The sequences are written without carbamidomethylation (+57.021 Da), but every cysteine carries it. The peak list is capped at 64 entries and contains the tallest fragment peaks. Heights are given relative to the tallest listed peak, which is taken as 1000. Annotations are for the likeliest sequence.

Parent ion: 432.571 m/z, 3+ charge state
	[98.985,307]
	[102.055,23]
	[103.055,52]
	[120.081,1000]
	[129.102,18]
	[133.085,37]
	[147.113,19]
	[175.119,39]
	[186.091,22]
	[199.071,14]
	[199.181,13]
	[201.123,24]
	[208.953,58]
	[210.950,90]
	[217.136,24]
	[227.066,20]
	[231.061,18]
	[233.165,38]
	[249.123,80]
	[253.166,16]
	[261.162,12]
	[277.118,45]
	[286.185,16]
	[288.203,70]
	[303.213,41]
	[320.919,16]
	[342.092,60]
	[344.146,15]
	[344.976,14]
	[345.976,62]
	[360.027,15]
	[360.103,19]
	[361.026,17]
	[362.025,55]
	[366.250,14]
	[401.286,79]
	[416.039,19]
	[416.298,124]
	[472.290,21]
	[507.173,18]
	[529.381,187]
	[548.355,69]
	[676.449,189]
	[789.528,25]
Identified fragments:
imm(E): 102.055
imm(F): 120.081
y1-H2O+: 129.102
y1+: 147.113
internal DD: 231.061
a2+: 249.123
b2+: 277.118
y2-NH3+: 286.185
y2+: 303.213
internal EDD-H2O: 342.092
internal DDL: 344.146
internal EDD: 360.103
y3+: 416.298
b4+: 507.173
y4+: 529.381
y5+: 676.449
y6+: 789.528
Top candidate: FEDDLFLIRK
Reliability: almost certain, 99%
Molecular formula: C61H94N14O17 | Intensity explained: 61% | Species: Dreissena polymorpha | Order not fixed by the main ion series: F1-E2

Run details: The sample was sourced from Dreissena polymorpha. Enzyme: trypsin. Recorded on Q Exactive HF.